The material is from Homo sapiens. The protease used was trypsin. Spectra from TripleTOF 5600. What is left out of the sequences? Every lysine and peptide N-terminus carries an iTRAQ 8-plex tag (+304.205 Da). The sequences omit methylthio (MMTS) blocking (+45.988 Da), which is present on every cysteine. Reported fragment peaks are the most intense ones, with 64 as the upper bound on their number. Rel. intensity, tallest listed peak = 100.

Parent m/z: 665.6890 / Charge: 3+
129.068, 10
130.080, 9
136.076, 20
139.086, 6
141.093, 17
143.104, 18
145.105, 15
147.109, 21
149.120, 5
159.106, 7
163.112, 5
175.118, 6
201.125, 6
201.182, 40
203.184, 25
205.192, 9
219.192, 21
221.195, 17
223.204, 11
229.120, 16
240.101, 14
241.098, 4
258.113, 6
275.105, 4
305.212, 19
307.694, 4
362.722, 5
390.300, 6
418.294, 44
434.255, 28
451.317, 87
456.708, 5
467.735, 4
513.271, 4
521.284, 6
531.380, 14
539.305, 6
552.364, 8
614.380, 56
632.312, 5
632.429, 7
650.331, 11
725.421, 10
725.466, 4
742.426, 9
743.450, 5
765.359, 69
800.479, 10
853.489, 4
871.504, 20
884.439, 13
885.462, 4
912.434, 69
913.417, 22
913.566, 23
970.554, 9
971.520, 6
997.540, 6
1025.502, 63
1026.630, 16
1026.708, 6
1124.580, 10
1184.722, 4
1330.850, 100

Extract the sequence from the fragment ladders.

The 3+ precursor at m/z 665.6890 corresponds to a neutral mass of 1994.045 Da.

y ladder, read from the C-terminal end, beginning with water plus a proton (19.018):
y1 451.317: +432.299 = K(+304.21)
y2 614.380: +163.063 = Y
y3 742.426: +128.046 = Q
y5 970.554: +228.128 = maybe D + L/I, or E + V; order not shown
What is left from the last y ion to MH+: 1024.50 = an open gap

With a proton (1.007) as the starting point, the b ladder from the N-terminus reads:
b1 434.255: +433.248 = E with the terminal +304.21
b2 521.284: +87.029 = S
b3 650.331: +129.047 = E
b4 765.359: +115.028 = D
b5 912.434: +147.075 = F
b6 1025.502: +113.068 = L/I
b7 1124.580: +99.078 = V

Between the cleavages of b 1124.580 and y 742.426, by the precursor mass: 129.05 = E

ESEDFIVEQYK is the matched peptide, and its calculated mass is 1994.046 Da. Telling L from I takes more than these masses.

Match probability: 99%
Labelled peaks:
m/z 136.076: immonium Y
m/z 201.125: internal VE-CO
m/z 229.120: internal VE
m/z 305.212: cleaved tag
m/z 307.694: y2^2+
m/z 434.255: b1
m/z 451.317: y1
m/z 521.284: b2
m/z 614.380: y2
m/z 632.312: b3-H2O
m/z 650.331: b3
m/z 725.421: y3-NH3
m/z 742.426: y3
m/z 765.359: b4
m/z 912.434: b5
m/z 970.554: y5
m/z 1025.502: b6
m/z 1124.580: b7